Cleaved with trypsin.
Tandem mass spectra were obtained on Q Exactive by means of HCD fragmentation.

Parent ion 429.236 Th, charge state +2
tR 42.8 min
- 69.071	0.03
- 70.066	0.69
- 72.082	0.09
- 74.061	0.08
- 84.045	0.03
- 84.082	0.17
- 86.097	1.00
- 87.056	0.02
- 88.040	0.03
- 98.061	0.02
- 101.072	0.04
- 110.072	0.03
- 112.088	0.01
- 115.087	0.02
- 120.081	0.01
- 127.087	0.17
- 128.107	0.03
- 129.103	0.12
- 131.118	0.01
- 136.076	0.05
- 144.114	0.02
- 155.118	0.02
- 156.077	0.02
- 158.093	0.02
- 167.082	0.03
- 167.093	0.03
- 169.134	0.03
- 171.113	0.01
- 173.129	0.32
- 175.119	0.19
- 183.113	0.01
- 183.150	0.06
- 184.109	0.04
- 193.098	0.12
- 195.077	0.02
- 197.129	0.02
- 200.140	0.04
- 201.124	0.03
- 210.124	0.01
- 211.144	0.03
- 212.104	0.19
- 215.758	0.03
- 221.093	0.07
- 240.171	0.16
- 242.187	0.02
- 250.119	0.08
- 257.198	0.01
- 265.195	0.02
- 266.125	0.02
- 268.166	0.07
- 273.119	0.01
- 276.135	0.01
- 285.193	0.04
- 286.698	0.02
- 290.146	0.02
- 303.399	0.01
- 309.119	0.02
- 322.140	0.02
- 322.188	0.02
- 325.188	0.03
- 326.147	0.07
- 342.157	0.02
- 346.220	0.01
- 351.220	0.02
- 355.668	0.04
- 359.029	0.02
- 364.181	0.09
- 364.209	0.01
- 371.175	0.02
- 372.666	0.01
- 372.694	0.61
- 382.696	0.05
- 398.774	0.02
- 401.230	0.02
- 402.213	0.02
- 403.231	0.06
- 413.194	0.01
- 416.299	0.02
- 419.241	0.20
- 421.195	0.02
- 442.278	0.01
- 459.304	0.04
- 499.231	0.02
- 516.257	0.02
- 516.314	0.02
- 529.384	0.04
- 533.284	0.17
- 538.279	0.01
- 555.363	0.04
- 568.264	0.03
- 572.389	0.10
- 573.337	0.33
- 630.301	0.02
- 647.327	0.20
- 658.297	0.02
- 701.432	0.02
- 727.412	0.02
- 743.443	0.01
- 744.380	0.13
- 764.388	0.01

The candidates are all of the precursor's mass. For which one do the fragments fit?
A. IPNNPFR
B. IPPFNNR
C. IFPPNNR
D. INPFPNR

Best fit: A
b and y ions that find a matching peak: 9 for A, 5 for B, 3 for C and 5 for D.

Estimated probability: 99%
Fragment assignments: 70.066 = immonium P; 86.097 = immonium L/I; 87.056 = immonium N; 112.088 = immonium R-NH3; 120.081 = immonium F; 158.093 = y1-NH3; 175.119 = y1; 183.150 = a2; 184.109 = internal PN-CO; 211.144 = b2; 212.104 = internal PN; 322.188 = y2; 325.188 = b3; 326.147 = internal PNN; 364.181 = y6-NH3++; 372.694 = y6++; 401.230 = y3-H2O; 402.213 = y3-NH3; 419.241 = y3; 516.257 = y4-NH3; 533.284 = y4; 630.301 = y5-NH3; 647.327 = y5; 744.380 = y6